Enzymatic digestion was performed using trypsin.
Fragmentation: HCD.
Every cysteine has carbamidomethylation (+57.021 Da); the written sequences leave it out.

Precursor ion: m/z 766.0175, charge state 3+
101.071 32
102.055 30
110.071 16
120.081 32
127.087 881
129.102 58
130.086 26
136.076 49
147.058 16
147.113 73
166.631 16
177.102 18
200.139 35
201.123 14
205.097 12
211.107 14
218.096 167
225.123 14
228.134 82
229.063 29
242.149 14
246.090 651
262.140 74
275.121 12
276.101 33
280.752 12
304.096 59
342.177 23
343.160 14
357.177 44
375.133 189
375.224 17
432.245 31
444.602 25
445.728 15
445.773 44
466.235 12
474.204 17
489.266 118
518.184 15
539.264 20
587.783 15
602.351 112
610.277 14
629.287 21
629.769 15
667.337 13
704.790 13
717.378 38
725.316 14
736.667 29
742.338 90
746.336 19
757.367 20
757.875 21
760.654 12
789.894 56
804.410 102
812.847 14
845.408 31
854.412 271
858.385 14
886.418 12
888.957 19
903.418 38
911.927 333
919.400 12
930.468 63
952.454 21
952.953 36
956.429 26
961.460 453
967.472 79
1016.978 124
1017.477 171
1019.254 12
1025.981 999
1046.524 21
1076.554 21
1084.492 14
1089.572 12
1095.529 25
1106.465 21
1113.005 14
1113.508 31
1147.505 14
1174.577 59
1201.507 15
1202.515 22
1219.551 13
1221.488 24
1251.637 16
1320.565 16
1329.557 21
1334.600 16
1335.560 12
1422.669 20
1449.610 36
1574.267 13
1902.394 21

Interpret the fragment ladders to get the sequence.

Given a precursor m/z of 766.0175 and a charge of 3+, the neutral mass equals 2295.031 Da.

y ladder as read from the C-terminus, with water plus a proton (19.018) as the base:
y1 147.113: +128.095 = K
y2 262.140: +115.027 = D
y3 375.224: +113.084 = L/I
y4 432.245: +57.021 = G
y5 489.266: +57.021 = G
y6 602.351: +113.085 = L/I
y7 717.378: +115.027 = D
y8 804.410: +87.032 = S
y9 967.472: +163.062 = Y
y10 1095.529: +128.057 = Q
y ion 1422.669: +327.140 = an unassigned stretch
Intact peptide (MH+) less the final y ion: 873.37 = an unassigned stretch

From a start of one proton (1.007), the b ions read from the N-terminal end:
b2 246.090: +245.083 = possibly M + N (order not shown)
b3 375.133: +129.043 = E
b4 474.204: +99.071 = V
b ion 1201.507: +727.303 = an unassigned stretch

Given the precursor mass, the b ion at 474.204 and the y ion at 1422.669 break bonds that are 400.17 apart: an unassigned stretch

What the steps support is {245.083}EV{400.17}{327.140}QYSDLGGLDK; they leave the rest open. I and L are not distinguished.

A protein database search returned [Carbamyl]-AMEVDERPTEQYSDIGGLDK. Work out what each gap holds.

[Carbamyl]-AM weighs 245.083, for the gap of 245.083.
DER weighs 400.171, for the gap of 400.17.
PTE weighs 327.143, for the gap of 327.140.
Its calculated mass is 2295.033 Da, and the precursor gives 2295.031.

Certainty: firm
Marked peaks: 1025.981 (y18^2), 246.090 (b2), 961.460 (y17^2), 911.927 (y16^2), 854.412 (y15^2), 375.133 (b3), 1017.477 (y18-17^2), 218.096 (a2), 1016.978 (y18-18^2), 489.266 (y5), 602.351 (y6), 804.410 (y8), 228.134 (internal IGG), 967.472 (y9), 262.140 (y2), 147.113 (y1), 129.102 (y1-18), 789.894 (y14^2), 136.076 (imm(Y)), 717.378 (y7), 903.418 (y16-17^2), 952.953 (y17-17^2), 101.071 (imm(Q)), 845.408 (y15-18^2), 432.245 (y4), 102.055 (imm(E)), 130.086 (y1-17), 1095.529 (y10), 1202.515 (b10 iso1), 952.454 (y17-18^2), 539.264 (y10-18^2), 1422.669 (y13), 474.204 (b4), 375.224 (y3), 1201.507 (b10), 343.160 (internal DIGG)